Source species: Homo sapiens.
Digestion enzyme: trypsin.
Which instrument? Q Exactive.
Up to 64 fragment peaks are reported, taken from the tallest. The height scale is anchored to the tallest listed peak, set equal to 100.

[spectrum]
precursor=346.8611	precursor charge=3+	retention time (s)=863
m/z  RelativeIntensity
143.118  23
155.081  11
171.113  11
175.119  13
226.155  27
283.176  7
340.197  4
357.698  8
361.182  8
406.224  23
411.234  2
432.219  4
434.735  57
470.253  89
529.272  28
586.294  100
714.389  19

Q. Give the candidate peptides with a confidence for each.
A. VAGPKGPAGER
Match confidence: secure

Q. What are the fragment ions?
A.
| m/z | ion |
|---|---|
| 143.118 | a2 |
| 155.081 | int GP |
| 171.113 | b2 |
| 175.119 | y1 |
| 226.155 | int PK |
| 283.176 | int GPK |
| 340.197 | int GPKG |
| 357.698 | y7++ |
| 361.182 | y3 |
| 406.224 | y8++ |
| 432.219 | y4 |
| 434.735 | y9++ |
| 470.253 | y10++ |
| 529.272 | y5 |
| 586.294 | y6 |
| 714.389 | y7 |

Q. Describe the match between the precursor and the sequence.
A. Calculated m/z 346.8612 implies an error of -0.3 ppm.

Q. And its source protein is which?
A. Collagen alpha-1(I) chain (COL1A1, P02452), residues 501 to 511.